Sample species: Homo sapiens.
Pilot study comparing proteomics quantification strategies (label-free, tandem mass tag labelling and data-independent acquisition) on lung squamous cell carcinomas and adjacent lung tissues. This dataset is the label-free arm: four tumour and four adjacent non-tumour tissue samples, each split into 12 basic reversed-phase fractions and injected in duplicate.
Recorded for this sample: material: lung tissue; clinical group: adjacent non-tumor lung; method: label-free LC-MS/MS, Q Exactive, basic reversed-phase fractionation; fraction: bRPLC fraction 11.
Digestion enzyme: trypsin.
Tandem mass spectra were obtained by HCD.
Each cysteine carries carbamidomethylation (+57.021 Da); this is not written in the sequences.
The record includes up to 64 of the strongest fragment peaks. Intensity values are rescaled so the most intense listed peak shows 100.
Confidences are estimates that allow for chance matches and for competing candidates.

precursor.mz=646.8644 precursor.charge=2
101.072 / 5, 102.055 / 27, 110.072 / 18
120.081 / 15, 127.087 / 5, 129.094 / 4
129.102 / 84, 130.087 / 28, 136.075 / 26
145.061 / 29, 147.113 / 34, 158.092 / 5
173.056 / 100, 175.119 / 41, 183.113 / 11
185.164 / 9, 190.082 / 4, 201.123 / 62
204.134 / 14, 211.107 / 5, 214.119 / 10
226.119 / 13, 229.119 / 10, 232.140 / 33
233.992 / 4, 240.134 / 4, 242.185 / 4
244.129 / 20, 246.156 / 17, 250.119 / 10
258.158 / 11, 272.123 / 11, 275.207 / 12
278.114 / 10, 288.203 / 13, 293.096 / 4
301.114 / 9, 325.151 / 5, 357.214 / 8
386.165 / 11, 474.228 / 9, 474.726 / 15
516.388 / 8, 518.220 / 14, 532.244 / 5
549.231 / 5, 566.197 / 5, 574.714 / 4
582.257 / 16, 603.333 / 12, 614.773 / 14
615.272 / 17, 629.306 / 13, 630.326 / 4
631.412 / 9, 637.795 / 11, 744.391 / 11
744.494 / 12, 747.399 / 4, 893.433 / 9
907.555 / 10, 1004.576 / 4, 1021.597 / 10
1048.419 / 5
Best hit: (+43.01)-EVNYIDKIKK (0.99)
Chemical formula: C58H97N15O18 | Calculated mass: 1291.7136 Da | Source protein: Quinone oxidoreductase (CRYZ, Q08257) | Location: 202-211 | Organism: Homo sapiens | Order not shown by the fragments: K7-I8
Fragment ions: y1 = 147.113, y2 = 275.207, y4 = 516.388, y5 = 631.412, y6 = 744.494, y7 = 907.555, y8 = 1021.597, b1 = 173.056, b2 = 272.123, b3 = 386.165, b4 = 549.231, y1-H2O = 129.102, y1-NH3 = 130.087, y8-NH3 = 1004.576, a1 = 145.061, a2 = 244.129, internal-IDK = 357.214, immonium E = 102.055, immonium Y = 136.075